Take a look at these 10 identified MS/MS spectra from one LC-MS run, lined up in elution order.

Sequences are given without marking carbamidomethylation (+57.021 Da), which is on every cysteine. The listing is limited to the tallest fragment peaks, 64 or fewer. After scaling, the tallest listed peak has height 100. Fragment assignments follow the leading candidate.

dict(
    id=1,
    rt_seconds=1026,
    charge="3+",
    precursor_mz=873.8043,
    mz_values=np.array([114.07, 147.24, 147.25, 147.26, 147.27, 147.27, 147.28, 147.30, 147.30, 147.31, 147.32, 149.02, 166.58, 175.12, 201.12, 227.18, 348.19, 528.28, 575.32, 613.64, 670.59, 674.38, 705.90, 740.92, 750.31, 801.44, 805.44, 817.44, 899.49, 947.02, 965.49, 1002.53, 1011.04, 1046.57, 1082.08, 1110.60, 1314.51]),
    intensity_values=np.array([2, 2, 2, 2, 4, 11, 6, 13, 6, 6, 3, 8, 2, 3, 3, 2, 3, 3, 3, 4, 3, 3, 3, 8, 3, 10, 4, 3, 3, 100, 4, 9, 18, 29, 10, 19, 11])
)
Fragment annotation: y1 +R at 175.12, y14(2+) at 740.92, y15(2+) +E at 805.44, y18(2+) +PSV at 947.02, y19(2+) +Q at 1011.04, y20(2+) +A at 1046.57, y21(2+) +A at 1082.08, y22(2+) +G at 1110.60, b2 +LS at 201.12, b6 at 528.28, y19-17(2+) at 1002.53
Ranked matches:
- LSAQGAAQPSVEAPATPRPTATQLTR (90%)
Chemical formula: C111H187N35O38 | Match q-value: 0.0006

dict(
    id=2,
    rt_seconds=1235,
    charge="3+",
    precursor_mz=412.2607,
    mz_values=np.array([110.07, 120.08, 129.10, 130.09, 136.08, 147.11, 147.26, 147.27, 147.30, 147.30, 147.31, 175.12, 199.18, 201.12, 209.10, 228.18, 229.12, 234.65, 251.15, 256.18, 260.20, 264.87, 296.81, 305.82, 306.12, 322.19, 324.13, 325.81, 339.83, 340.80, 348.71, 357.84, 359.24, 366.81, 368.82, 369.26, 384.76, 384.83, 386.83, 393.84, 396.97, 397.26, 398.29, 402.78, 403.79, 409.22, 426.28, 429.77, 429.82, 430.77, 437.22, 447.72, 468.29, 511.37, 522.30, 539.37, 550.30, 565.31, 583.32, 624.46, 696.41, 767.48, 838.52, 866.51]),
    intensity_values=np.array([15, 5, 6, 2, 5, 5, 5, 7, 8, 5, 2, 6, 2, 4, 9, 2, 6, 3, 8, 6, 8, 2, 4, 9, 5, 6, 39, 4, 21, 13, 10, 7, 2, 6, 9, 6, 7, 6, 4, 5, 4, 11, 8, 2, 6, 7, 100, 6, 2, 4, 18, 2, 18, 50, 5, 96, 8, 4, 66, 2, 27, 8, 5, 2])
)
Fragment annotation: y1 +K at 147.11, y2 +L at 260.20, y3 +H at 397.26, y4 +A at 468.29, y4(2+) at 234.65, y5 +D at 583.32, y6 +L at 696.41, y6(2+) at 348.71, y8 +GL at 866.51, b2 +RV at 256.18, b3 +L at 369.26, b4 +G at 426.28, b5 +L at 539.37, b7 +LD at 767.48, b8 +A at 838.52, y1-18 at 129.10, y1-17 at 130.09, y5-18 at 565.31, a2 at 228.18, a4 at 398.29, a5 at 511.37, int(LD-28) at 201.12, int(AH) at 209.10, int(LD) at 229.12, int(HL) at 251.15, int(AHL) at 322.19, int(DAH) at 324.13, int(LDAH) at 437.22, H immonium at 110.07
Ranked matches:
- RVLGLLDAHLK (99%)
Chemical formula: C56H99N17O14 | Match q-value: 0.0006

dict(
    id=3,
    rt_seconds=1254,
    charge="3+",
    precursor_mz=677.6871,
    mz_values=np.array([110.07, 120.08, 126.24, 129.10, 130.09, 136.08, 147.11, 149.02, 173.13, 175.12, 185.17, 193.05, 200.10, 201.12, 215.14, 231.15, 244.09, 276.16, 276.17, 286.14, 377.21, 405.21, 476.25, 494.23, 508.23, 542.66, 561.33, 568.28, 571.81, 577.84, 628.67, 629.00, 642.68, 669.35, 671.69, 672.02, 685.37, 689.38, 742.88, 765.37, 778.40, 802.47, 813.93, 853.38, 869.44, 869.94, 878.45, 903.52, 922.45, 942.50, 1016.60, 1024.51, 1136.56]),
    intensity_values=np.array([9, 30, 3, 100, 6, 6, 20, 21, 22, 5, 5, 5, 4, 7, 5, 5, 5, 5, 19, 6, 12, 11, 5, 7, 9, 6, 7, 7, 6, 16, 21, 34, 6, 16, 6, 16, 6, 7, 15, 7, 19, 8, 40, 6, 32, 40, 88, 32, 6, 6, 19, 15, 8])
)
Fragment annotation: y1 +K at 147.11, y2 +E at 276.16, y3 +T at 377.21, y5 +AL at 561.33, y6 +Q at 689.38, y7 +L at 802.47, y8 +T at 903.52, y9 +L at 1016.60, y12(2+) +SEH at 685.37, y13(2+) +D at 742.88, y14(2+) +A at 778.40, y15(2+) +A at 813.93, y17(2+) +KE at 942.50, y17(3+) at 628.67, b2 +FK at 276.17, b3 +E at 405.21, b4 +A at 476.25, b9(2+) at 508.23, b16(2+) at 878.45, y1-18 at 129.10, y1-17 at 130.09, b16-18(2+) at 869.44, b16-17(2+) at 869.94, parent-18(3+) at 671.69, parent-17(3+) at 672.02, int(QA) at 200.10, int(LT) at 215.14, H immonium at 110.07, F immonium at 120.08, y17(3+) iso1 at 629.00
Ranked matches:
- FKEAADSEHLTLQALTEK (99%)
Chemical formula: C89H143N23O31 | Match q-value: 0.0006

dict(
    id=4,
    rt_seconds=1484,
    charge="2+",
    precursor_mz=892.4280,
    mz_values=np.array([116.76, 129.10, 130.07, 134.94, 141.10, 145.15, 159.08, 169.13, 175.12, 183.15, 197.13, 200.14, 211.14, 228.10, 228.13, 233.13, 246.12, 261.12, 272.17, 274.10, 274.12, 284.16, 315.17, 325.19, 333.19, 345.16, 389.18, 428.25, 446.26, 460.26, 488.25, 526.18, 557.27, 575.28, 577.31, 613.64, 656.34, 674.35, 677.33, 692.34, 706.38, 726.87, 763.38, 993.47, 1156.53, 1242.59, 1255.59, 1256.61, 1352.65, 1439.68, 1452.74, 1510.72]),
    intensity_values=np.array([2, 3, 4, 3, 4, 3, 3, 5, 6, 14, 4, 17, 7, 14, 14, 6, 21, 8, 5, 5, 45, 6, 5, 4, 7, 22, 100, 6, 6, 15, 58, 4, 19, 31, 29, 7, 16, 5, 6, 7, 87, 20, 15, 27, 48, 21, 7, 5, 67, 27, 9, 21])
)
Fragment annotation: y1 +R at 175.12, y2 +P at 272.17, y5 +GTF at 577.31, y6 +D at 692.34, y7 +A at 763.38, y9 +TE at 993.47, y10 +Y at 1156.53, y12 +PV at 1352.65, y13 +S at 1439.68, y14 +A at 1510.72, b2 +SW at 274.12, b3 +A at 345.16, a2 at 246.12, int(DGT) at 274.10, int(SPV) at 284.16
Ranked matches:
- SWASPVYTEADGTFPR (99%)
Chemical formula: C81H114N20O26 | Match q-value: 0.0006

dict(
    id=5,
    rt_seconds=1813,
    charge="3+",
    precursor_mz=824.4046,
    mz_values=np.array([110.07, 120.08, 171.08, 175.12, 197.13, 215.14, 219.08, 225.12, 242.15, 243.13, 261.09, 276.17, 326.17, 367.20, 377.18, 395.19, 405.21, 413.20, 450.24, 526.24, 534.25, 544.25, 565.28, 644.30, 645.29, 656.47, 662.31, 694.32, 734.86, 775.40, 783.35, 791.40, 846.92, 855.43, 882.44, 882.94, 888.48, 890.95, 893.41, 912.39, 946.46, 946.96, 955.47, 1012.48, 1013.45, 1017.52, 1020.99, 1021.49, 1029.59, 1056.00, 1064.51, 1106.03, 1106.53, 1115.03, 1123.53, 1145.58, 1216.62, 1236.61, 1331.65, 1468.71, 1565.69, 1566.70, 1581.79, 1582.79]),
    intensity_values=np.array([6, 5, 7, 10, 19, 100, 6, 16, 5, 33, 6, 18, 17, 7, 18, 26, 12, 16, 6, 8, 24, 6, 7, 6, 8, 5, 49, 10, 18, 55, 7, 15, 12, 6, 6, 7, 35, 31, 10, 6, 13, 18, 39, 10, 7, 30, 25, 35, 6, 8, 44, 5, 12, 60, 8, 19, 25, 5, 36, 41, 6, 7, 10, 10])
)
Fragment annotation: y1 +R at 175.12, y2 +T at 276.17, y3 +E at 405.21, y4 +E at 534.25, y5 +Q at 662.31, y6 +L at 775.40, y7 +L at 888.48, y8 +E at 1017.52, y9 +Q at 1145.58, y10 +A at 1216.62, y11 +D at 1331.65, y12 +H at 1468.71, y12(2+) at 734.86, y13 +L at 1581.79, y13(2+) at 791.40, y14(2+) +Q at 855.43, y15(2+) +A at 890.95, y16(2+) +E at 955.47, y17(2+) +M at 1020.99, y18(2+) +S at 1064.51, y19(2+) +T at 1115.03, b2 +EL at 243.13, y5-18 at 644.30, y5-17 at 645.29, y15-17(2+) at 882.44, y16-18(2+) at 946.46, y16-17(2+) at 946.96, y17-17(2+) at 1012.48, y19-18(2+) at 1106.03, y19-17(2+) at 1106.53, b2-18 at 225.12, b3-18 at 326.17, b4-18 at 413.20, b5-18 at 544.25, b14-18 at 1565.69, b14-18(2+) at 783.35, a2 at 215.14, int(SM) at 219.08, int(QL) at 242.15, int(ME) at 261.09, H immonium at 110.07, y15-17(2+) iso1 at 882.94, y17(2+) iso1 at 1021.49, b14-18 iso1 at 1566.70, y13 iso1 at 1582.79
Ranked matches:
- ELTSMEAQLHDAQELLQEETR (99%)
Chemical formula: C102H167N29O40S | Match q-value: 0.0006

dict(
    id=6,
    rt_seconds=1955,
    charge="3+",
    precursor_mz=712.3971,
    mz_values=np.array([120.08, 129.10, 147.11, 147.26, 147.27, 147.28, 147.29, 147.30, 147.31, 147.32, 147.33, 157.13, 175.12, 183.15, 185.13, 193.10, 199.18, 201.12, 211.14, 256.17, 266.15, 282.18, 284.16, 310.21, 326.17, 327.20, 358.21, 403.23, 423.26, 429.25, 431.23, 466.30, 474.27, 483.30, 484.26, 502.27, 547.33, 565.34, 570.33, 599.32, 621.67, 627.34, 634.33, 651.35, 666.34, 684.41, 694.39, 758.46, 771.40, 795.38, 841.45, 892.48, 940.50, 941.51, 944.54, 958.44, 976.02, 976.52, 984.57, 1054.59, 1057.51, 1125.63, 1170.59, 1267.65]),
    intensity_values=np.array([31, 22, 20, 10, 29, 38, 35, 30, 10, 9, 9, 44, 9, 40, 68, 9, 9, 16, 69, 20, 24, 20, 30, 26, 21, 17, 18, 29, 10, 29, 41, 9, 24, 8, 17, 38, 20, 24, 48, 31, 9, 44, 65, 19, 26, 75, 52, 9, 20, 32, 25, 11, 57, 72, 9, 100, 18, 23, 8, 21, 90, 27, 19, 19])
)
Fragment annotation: y1 +K at 147.11, y7 at 771.40, y9 +GL at 941.51, y10 +L at 1054.59, y11 +A at 1125.63, y15(2+) at 841.45, y17(2+) +PT at 940.50, y17(3+) at 627.34, y18(2+) +A at 976.02, b2 +AL at 185.13, b3 +A at 256.17, y1-18 at 129.10, y4-17(2+) at 201.12, a2 at 157.13, int(LAP) at 282.18, y18(2+) iso1 at 976.52
Ranked matches:
- ALAPTWEQLALGLEHSATVK (90%)
Chemical formula: C97H155N25O29 | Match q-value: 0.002

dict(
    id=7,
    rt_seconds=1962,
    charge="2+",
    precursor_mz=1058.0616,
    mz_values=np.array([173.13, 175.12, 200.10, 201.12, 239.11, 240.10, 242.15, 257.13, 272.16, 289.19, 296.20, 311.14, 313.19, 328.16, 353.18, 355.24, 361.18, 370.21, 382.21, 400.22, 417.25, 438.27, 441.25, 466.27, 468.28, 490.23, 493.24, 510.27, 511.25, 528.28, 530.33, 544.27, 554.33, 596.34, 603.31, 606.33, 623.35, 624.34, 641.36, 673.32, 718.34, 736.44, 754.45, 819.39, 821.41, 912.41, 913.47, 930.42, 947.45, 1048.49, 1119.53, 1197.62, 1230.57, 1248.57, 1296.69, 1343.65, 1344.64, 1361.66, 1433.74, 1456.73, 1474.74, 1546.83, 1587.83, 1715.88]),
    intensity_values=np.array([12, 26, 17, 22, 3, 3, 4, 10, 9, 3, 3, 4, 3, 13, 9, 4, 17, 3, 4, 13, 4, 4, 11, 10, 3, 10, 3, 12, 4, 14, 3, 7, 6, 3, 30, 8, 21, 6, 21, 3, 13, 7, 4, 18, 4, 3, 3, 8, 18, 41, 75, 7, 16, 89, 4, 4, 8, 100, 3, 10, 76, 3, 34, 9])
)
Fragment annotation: y1 +R at 175.12, y3 +AD at 361.18, y4 +E at 490.23, y5 +L at 603.31, y6 +D at 718.34, y7 +T at 819.39, y8 +Q at 947.45, y9 +T at 1048.49, y10 +A at 1119.53, y11 +E at 1248.57, y12 +L at 1361.66, y13 +L at 1474.74, y14 +L at 1587.83, y15 +Q at 1715.88, b2 +SL at 201.12, b3 +A at 272.16, b4 +Q at 400.22, b5 +Q at 528.28, b6 +L at 641.36, b7 +L at 754.45, y8-17 at 930.42, y11-18 at 1230.57, y12-18 at 1343.65, y12-17 at 1344.64, y13-18 at 1456.73, y16-18(2+) at 913.47, b4-18 at 382.21, b5-18 at 510.27, b5-17 at 511.25, b6-18 at 623.35, b6-17 at 624.34, b7-18 at 736.44, a2 at 173.13, int(AQ) at 200.10, int(QL) at 242.15, int(QQ) at 257.13, int(LAQ) at 313.19, int(AQQ) at 328.16, int(QLL) at 355.24, int(QQL) at 370.21, int(LAQQ) at 441.25
Ranked matches:
- SLAQQLLLEATQTDLEADR (99%)
Chemical formula: C89H151N25O34 | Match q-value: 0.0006

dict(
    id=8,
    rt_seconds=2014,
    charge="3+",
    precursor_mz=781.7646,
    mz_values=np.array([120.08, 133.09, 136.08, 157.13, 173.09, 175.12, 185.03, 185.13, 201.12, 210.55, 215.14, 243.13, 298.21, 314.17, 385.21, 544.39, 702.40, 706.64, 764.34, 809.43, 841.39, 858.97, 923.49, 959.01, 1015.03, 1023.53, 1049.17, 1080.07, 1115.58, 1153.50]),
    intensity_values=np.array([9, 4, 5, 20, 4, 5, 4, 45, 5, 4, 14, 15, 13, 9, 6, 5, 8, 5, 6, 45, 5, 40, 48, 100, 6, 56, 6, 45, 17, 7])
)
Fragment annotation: y1 +R at 175.12, y6 at 702.40, y14(2+) at 809.43, y15(2+) +V at 858.97, y16(2+) +E at 923.49, y17(2+) +A at 959.01, y18(2+) +E at 1023.53, y19(2+) +L at 1080.07, y20(2+) +A at 1115.58, b2 +LA at 185.13, b3 +L at 298.21, a2 at 157.13, int(TA) at 173.09, int(LS) at 201.12, int(LE-28) at 215.14, int(LE) at 243.13, int(ALE) at 314.17, int(ALEA) at 385.21
Ranked matches:
- LALEAEVSELRTELSNLQTAR (90%)
Chemical formula: C99H171N29O36 | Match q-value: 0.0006

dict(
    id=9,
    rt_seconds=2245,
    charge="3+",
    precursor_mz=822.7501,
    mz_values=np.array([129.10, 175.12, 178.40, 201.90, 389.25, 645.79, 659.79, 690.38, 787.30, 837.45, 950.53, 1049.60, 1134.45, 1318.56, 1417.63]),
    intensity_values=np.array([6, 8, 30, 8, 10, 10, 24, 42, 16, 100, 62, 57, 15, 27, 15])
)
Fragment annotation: y1 +R at 175.12, y3 +TL at 389.25, y6 +ETA at 690.38, y7 +F at 837.45, y8 +L at 950.53, y9 +V at 1049.60, b10 at 1134.45, b12 +LA at 1318.56, b12(2+) at 659.79, b13 +V at 1417.63
Ranked matches:
- EDEDDKTVSDLAVVLFETATLR (90%)
Chemical formula: C106H172N26O41 | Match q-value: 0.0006

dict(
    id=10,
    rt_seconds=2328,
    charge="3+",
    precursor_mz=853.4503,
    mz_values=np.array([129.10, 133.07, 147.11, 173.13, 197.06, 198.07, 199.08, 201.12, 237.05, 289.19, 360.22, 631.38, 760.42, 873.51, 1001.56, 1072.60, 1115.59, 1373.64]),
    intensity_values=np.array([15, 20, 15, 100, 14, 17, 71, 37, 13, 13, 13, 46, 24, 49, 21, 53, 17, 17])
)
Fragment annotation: y1 +K at 147.11, y3 +AA at 289.19, y4 +A at 360.22, y7 +ASL at 631.38, y8 +E at 760.42, y9 +L at 873.51, y10 +Q at 1001.56, y11 +A at 1072.60, b2 +SL at 201.12, b12 at 1373.64, y1-18 at 129.10, a2 at 173.13
Ranked matches:
- SLESDLEDLKDQIAQLEASLAAAK (90%)
Chemical formula: C109H184N28O42 | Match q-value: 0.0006

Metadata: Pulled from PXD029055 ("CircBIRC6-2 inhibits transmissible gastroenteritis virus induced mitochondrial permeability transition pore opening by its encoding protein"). Derived from Sus scrofa domesticus. Protease for the digest: trypsin. Data were collected with HCD fragmentation on Orbitrap Fusion Lumos.